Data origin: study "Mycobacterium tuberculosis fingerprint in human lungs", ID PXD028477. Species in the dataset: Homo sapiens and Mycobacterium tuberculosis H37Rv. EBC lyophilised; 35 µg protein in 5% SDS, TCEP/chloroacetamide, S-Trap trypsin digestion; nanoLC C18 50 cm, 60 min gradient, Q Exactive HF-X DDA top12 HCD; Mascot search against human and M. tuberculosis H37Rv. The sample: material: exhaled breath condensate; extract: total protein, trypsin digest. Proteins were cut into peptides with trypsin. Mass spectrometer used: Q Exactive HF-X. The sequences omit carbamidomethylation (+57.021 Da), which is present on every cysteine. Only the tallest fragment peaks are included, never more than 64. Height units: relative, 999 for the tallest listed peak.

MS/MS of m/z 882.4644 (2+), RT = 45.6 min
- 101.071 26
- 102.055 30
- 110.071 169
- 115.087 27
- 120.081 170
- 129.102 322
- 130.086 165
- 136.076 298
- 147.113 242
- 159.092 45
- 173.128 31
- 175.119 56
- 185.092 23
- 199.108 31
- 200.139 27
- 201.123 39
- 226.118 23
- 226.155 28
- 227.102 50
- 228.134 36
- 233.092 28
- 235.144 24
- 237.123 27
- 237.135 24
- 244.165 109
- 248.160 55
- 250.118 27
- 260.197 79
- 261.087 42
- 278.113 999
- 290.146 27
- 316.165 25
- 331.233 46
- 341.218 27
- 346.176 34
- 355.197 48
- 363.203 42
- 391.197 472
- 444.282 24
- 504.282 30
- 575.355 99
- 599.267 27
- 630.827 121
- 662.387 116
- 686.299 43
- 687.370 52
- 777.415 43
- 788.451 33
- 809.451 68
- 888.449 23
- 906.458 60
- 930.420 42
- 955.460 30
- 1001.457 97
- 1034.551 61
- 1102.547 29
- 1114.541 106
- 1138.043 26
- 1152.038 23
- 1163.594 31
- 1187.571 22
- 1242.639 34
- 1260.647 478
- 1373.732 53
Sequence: YNILPEKEDSPFALK [99%]
Modified residues: none; Precursor mass error: +0.1 ppm; Explained intensity: 78%; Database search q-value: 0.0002; Source protein: Pregnancy zone protein (PZP, P20742); Residues: 1336-1350; Organism: Homo sapiens; Precursor neutral mass: 1762.914 Da; Order not fixed by the main ion series: Y1-N2, P11-F12
Explained peaks:
  278.113 b2
  1260.647 y11
  391.197 b3
  129.102 y1-H2O
  136.076 Y immonium
  147.113 y1
  120.081 F immonium
  130.086 y1-NH3
  630.827 y11++
  662.387 y6
  575.355 y5
  260.197 y2
  1034.551 y9
  906.458 y8
  1373.732 y12
  687.370 y12++
  227.102 internal PE
  355.197 internal PEK
  331.233 y3
  686.299 internal PEKEDS
  777.415 y7
  261.087 b2-NH3
  363.203 a3
  228.134 internal NI
  1242.639 y11-H2O
  1163.594 y10
  199.108 internal PE-CO
  504.282 b4
  102.055 E immonium
  1102.547 b9
  200.139 internal NI-CO
  341.218 internal NIL
  250.118 a2
  599.267 internal PEKED
  316.165 internal PFA
  888.449 y8-H2O
  185.092 internal SP